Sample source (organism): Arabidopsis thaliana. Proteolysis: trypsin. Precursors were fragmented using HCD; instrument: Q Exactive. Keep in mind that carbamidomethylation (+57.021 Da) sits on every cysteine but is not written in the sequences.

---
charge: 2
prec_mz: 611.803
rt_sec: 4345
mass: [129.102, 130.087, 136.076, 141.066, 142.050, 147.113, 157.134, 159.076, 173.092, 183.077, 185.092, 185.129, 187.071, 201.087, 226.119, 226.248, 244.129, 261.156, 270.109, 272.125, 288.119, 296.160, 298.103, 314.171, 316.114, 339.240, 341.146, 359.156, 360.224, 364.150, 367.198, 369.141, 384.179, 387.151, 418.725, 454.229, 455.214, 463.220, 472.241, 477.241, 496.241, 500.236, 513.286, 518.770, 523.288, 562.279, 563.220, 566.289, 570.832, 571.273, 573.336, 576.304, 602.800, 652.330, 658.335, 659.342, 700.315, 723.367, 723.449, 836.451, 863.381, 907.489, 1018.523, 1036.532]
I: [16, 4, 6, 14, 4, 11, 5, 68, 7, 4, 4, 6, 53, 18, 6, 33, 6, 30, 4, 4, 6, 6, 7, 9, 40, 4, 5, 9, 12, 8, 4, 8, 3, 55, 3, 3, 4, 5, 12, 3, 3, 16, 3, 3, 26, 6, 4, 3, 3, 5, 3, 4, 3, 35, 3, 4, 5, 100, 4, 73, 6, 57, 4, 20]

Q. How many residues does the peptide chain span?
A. 11 residues in total.

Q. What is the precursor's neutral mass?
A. Subtract 1.00728 from the m/z and multiply the result by 2: 1221.591 Da.

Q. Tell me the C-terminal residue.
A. K (lysine).

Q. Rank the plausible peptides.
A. N[+0.9840]AEALAEYVNK, firm

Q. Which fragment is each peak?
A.
129.102 y_1-H2O
130.087 y_1-NH3
136.076 imm Y
147.113 y_1
157.134 int AL-CO
159.076 a_2
173.092 int AE-CO
183.077 int AE-H2O
185.129 int AL
187.071 b_2
201.087 int AE
244.129 y_2-NH3
261.156 y_2
272.125 int AEA
288.119 a_3
296.160 int EAL-H2O
298.103 b_3-H2O
314.171 int EAL
316.114 b_3
359.156 a_4
360.224 y_3
364.150 int AEY
369.141 b_4-H2O
387.151 b_4
418.725 y_7 2+
463.220 int AEYV
472.241 a_5
500.236 b_5
518.770 y_9 2+
523.288 y_4
571.273 b_6
602.800 p-H2O 2+
652.330 y_5
700.315 b_7
723.367 y_6
836.451 y_7
863.381 b_8
907.489 y_8
1018.523 y_9-H2O
1036.532 y_9